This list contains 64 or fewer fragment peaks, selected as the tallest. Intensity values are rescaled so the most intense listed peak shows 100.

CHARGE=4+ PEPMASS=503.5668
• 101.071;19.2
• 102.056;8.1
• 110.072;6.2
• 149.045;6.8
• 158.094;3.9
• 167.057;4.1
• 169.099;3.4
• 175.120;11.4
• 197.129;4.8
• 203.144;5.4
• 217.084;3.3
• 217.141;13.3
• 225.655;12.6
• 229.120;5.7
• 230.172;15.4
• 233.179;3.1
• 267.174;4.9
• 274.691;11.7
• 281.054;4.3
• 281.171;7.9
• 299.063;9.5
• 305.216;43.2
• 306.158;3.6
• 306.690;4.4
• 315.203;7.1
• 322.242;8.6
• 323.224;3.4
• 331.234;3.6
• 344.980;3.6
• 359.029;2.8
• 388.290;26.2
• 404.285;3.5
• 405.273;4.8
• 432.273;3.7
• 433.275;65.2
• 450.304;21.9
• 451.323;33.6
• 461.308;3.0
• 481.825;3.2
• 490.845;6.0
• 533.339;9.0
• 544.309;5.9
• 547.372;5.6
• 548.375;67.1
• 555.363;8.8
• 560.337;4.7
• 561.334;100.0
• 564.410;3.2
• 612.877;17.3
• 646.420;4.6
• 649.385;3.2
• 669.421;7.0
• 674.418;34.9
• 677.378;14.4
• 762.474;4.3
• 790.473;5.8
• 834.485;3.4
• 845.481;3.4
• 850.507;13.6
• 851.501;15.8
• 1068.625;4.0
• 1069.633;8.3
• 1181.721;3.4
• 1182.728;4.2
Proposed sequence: (+304.21)-QQILDEK(+304.21)PK(+304.21) 99%
Mods: a TMTpro tag on the N-terminus, a TMTpro tag on K7 and a TMTpro tag on K9
Calculated monoisotopic mass: 2010.2295 Da
Error: +4.3 ppm
Explained intensity: 60%
Bonds covered: 8 of 8
Observed mass: 2010.238 Da
Annotated peaks:
• 101.071;19.2 imm Q
• 102.056;8.1 imm E
• 110.072;6.2 unassigned
• 149.045;6.8 unassigned
• 158.094;3.9 unassigned
• 167.057;4.1 unassigned
• 169.099;3.4 unassigned
• 175.120;11.4 unassigned
• 197.129;4.8 unassigned
• 203.144;5.4 unassigned
• 217.084;3.3 unassigned
• 217.141;13.3 unassigned
• 225.655;12.6 unassigned
• 229.120;5.7 int(LD)
• 230.172;15.4 unassigned
• 233.179;3.1 unassigned
• 267.174;4.9 unassigned
• 274.691;11.7 y2++
• 281.054;4.3 unassigned
• 281.171;7.9 unassigned
• 299.063;9.5 unassigned
• 305.216;43.2 tag ion
• 306.158;3.6 unassigned
• 306.690;4.4 unassigned
• 315.203;7.1 unassigned
• 322.242;8.6 unassigned
• 323.224;3.4 unassigned
• 331.234;3.6 unassigned
• 344.980;3.6 unassigned
• 359.029;2.8 unassigned
• 388.290;26.2 unassigned
• 404.285;3.5 unassigned
• 405.273;4.8 unassigned
• 432.273;3.7 unassigned
• 433.275;65.2 b1
• 450.304;21.9 unassigned
• 451.323;33.6 y1
• 461.308;3.0 unassigned
• 481.825;3.2 unassigned
• 490.845;6.0 y3++
• 533.339;9.0 a2
• 544.309;5.9 b2-NH3
• 547.372;5.6 unassigned
• 548.375;67.1 y2
• 555.363;8.8 y4++
• 560.337;4.7 unassigned
• 561.334;100.0 b2
• 564.410;3.2 unassigned
• 612.877;17.3 y5++
• 646.420;4.6 a3
• 649.385;3.2 unassigned
• 669.421;7.0 y6++
• 674.418;34.9 b3
• 677.378;14.4 int(DEK(+304.21))
• 762.474;4.3 unassigned
• 790.473;5.8 unassigned
• 834.485;3.4 unassigned
• 845.481;3.4 unassigned
• 850.507;13.6 unassigned
• 851.501;15.8 unassigned
• 1068.625;4.0 unassigned
• 1069.633;8.3 unassigned
• 1181.721;3.4 unassigned
• 1182.728;4.2 unassigned

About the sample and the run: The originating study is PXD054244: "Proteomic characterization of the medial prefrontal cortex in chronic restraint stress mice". Origin (species): Mus musculus. Digest: trypsin. The data come from Orbitrap Fusion Lumos.